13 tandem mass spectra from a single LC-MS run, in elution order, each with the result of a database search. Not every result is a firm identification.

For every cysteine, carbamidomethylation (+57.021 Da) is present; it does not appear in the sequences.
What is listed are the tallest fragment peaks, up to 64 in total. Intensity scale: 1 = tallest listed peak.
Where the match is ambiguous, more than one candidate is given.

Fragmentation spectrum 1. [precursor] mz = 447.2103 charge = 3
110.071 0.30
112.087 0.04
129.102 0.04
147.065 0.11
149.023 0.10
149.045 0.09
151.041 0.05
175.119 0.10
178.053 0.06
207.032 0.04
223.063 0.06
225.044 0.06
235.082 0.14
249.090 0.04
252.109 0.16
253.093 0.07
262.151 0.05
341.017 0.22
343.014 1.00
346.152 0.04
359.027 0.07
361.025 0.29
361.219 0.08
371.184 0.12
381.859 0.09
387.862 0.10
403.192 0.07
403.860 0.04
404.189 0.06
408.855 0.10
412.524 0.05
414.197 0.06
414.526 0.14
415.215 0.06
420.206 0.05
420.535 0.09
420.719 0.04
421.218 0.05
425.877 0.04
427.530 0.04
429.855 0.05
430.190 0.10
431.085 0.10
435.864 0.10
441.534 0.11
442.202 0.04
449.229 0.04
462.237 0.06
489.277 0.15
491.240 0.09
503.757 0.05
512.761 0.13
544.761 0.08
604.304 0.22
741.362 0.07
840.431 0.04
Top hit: NHTM(ox)VHDQVSR, 99%
Fragment ions: 110.071 [imm(H)], 604.304 [y5+], 252.109 [b2+], 489.277 [y4+], 235.082 [b2-NH3+], 512.761 [y9-CH4SO++], 371.184 [y6++], 441.534 [prec-NH3+++], 175.119 [y1+], 430.190 [int(DQVS)], 361.219 [y3+], 544.761 [y9++], 741.362 [y6+], 262.151 [y2+], 112.087 [imm(R-NH3)], 425.877 [prec-CH4SO+++], 840.431 [y7+], 420.719 [y7++]

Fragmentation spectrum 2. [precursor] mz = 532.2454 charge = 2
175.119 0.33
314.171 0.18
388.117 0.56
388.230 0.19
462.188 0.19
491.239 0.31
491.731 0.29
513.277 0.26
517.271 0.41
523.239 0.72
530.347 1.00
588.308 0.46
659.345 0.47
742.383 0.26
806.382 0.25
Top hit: QEM(ox)AAENVR, 99%
Fragment ions: 523.239 [prec-H2O++], 388.117 [b3-NH3+], 659.345 [y6+], 588.308 [y5+], 517.271 [y4+], 175.119 [y1+], 742.383 [y7-CH4SO+], 806.382 [y7+], 388.230 [y3+]

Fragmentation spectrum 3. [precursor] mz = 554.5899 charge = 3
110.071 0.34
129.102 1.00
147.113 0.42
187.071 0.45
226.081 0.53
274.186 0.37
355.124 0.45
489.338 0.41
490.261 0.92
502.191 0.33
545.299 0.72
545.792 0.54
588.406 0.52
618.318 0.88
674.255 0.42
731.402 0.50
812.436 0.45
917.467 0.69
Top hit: AGECANAAGELQSEVR, 90%
Fragment ions: 490.261 [y4+], 618.318 [y5+], 917.467 [y8+], 731.402 [y6+], 674.255 [b7+], 274.186 [y2+]

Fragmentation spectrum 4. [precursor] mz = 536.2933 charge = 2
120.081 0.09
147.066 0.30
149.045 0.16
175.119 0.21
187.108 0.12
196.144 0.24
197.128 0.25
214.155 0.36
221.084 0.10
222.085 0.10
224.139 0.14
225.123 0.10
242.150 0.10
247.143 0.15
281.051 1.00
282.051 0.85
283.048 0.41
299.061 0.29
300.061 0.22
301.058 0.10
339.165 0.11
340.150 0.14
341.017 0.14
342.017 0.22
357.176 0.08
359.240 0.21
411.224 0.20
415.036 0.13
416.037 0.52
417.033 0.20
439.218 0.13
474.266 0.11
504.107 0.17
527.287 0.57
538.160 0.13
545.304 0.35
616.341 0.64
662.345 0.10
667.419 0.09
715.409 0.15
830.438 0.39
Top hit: QLDVAADALR, 99%
Fragment ions: 616.341 [y6+], 527.287 [b5+], 830.438 [y8+], 214.155 [a2+], 545.304 [y5+], 175.119 [y1+], 359.240 [y3+], 715.409 [y7+], 340.150 [b3-NH3+], 224.139 [b2-H2O+], 439.218 [b4-NH3+], 339.165 [b3-H2O+], 474.266 [y4+], 225.123 [b2-NH3+], 242.150 [b2+], 357.176 [b3+]

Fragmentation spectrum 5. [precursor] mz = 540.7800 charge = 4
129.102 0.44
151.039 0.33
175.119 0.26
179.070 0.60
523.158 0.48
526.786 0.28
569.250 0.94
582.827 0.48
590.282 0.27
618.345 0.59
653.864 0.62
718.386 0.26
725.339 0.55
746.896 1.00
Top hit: RLPLGGGRDEIAAEGVACYR, 90%
Fragment ions: 746.896 [b15++], 569.250 [y4+], 653.864 [b13++], 618.345 [b12++], 725.339 [y6+], 582.827 [b11++], 175.119 [y1+], 718.386 [b14++]

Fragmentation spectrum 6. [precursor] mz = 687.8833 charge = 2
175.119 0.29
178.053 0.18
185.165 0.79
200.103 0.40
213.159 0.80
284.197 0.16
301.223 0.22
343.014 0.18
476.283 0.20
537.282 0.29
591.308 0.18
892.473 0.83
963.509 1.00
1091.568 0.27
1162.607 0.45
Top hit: VLAQASTLDTSLR, 99%
Fragment ions: 963.509 [y9+], 892.473 [y8+], 213.159 [b2+], 185.165 [a2+], 1162.607 [y11+], 200.103 [int(AQ)], 175.119 [y1+], 537.282 [y10-H2O++], 1091.568 [y10+], 476.283 [y4+], 591.308 [y5+], 284.197 [b3+]

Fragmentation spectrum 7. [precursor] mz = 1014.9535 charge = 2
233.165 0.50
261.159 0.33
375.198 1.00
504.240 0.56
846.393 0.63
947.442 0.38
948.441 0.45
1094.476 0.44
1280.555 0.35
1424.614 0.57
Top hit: IFSEQGSWM(ox)TGADVEGGNK, 90%
Fragment ions: 375.198 [y4+], 846.393 [y9+], 1424.614 [y14+], 504.240 [y5+], 233.165 [a2+], 948.441 [y10+ M+1], 1094.476 [y11+], 947.442 [y10+], 1280.555 [y12+], 261.159 [b2+]

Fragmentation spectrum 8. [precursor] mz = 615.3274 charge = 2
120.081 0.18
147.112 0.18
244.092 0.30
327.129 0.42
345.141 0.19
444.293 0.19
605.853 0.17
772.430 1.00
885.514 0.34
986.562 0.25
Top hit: NETLDQILQR, 90%
Fragment ions: 772.430 [y6+], 327.129 [b3-H2O+], 885.514 [y7+], 244.092 [b2+], 986.562 [y8+], 345.141 [b3+]

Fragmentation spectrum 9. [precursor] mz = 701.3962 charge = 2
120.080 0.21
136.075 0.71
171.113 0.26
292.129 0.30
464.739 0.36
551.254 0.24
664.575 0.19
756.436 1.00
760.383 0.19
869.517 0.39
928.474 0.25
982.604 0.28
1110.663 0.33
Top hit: YQQLLPINAVSR, 90%
Fragment ions: 756.436 [y7+], 136.075 [imm(Y)], 869.517 [y8+], 1110.663 [y10+], 292.129 [b2+], 982.604 [y9+], 171.113 [int(AV)]

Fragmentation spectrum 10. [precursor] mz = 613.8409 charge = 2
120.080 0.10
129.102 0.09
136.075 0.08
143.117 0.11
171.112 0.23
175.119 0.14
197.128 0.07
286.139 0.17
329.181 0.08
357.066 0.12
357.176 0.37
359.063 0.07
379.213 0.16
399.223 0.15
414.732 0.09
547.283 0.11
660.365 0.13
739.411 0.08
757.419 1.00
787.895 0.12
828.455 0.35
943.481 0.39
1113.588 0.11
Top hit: LGLDAPLGSIDR, 99%
Fragment ions: 757.419 [y7+], 943.481 [y9+], 357.176 [int(GLDA)], 828.455 [y8+], 171.112 [b2+], 286.139 [int(GLD)], 379.213 [y7++], 399.223 [b4+], 175.119 [y1+], 660.365 [y6+], 547.283 [y5+], 143.117 [a2+], 1113.588 [y11+], 414.732 [y8++], 739.411 [y7-H2O+]

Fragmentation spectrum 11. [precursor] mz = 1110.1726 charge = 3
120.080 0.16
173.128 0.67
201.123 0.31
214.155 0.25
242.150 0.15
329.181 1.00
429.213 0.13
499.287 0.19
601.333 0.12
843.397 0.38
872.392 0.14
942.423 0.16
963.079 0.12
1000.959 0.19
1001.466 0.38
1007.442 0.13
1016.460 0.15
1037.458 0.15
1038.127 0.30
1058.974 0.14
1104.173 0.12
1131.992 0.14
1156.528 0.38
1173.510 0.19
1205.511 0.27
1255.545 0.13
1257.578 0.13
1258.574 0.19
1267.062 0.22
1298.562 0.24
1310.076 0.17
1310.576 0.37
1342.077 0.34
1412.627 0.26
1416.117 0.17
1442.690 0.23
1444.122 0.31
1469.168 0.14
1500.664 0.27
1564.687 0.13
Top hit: SIQLGFSSVM(ox)M(ox)DGSLGEDGKTPTDYEYNVR, 90%
Fragment ions: 329.181 [b3+], 173.128 [a2+], 843.397 [y6+], 1001.466 [y18++ M+1], 1156.528 [y9+], 1310.576 [b12-H2O+], 1342.077 [y24++], 201.123 [b2+], 1444.122 [y26++], 1205.511 [y21++], 1500.664 [y27++], 214.155 [int(IQ-CO)], 1298.562 [y23++], 1442.690 [y12+], 1173.510 [y21-CH4SO++], 499.287 [b5+], 1258.574 [y10+ M+1], 1000.959 [y18++], 1310.076 [y24-CH4SO++], 120.080 [imm(F)], 242.150 [int(IQ)], 872.392 [y15++], 1131.992 [y20++], 1564.687 [y28++], 1257.578 [y10+], 1104.173 [prec-H2O+++]

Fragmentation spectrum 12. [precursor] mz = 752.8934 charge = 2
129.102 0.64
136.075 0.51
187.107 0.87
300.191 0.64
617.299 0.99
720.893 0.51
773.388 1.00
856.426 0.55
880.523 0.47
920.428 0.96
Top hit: SVLATLM(ox)GVAQGEGR, 60%; or SVLATIM(ox)GVAQGEGR, 25%
The I/L forms fit the peaks equally well.
Fragment ions (best match): 773.388 [y8+], 617.299 [y6+], 920.428 [y9+], 187.107 [b2+], 300.191 [b3+], 856.426 [y9-CH4SO+], 720.893 [prec-CH4SO++]

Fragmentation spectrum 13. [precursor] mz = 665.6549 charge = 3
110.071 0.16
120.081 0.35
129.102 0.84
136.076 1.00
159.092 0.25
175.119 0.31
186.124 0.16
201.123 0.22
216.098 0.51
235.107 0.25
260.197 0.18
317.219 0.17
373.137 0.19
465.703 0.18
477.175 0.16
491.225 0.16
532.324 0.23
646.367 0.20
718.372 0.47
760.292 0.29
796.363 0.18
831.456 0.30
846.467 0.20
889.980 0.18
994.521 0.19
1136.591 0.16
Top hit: GM(ox)NASPEGVAAYLSENAGKL, 90%
Fragment ions: 136.076 [imm(Y)], 718.372 [y7+], 831.456 [y8+], 760.292 [b8+], 994.521 [y9+], 260.197 [y2+], 317.219 [y3+], 477.175 [b5+], 1136.591 [y11+]

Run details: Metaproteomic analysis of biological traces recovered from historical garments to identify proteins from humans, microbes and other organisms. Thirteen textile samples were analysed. The sample: material: biological traces on historical clothing; extract: SDS-PAGE single band, trypsin digest. Proteins were cut into peptides with trypsin. The measurements were made on Orbitrap Astral.